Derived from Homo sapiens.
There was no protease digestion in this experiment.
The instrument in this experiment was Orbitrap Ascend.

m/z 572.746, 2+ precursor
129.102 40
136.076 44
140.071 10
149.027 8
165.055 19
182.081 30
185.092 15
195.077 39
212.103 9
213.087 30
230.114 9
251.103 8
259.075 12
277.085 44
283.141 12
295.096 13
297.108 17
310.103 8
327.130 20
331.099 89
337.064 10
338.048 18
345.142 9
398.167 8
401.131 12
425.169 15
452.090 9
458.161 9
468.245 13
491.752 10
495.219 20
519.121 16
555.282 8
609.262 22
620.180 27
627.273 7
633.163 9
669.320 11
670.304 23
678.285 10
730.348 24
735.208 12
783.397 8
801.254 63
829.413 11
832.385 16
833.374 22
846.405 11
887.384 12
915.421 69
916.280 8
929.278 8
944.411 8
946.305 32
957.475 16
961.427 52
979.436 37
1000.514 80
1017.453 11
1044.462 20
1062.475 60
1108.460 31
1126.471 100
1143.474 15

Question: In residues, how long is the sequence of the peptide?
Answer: Residue count: 9.

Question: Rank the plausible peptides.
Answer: QEKVSDYEM(ox), secure

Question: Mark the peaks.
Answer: 295.096 y2 | 458.161 y3 | 887.384 y7 | 979.436 b8 | 277.085 y2-H2O | 468.245 b4-NH3 | 555.282 b5-NH3 | 669.320 b6-H2O | 670.304 b6-NH3 | 832.385 b7-H2O | 833.374 b7-NH3 | 961.427 b8-H2O | 230.114 a2 | 136.076 imm. Y

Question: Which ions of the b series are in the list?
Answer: b8.

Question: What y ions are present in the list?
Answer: y2, y3 and y7.

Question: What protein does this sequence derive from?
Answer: Proliferating cell nuclear antigen (PCNA, P12004), residues 108 to 116.

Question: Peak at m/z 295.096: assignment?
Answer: Ion: y2. m/z: 295.096. Corresponds to the last 2 residues (EM), charge 1+.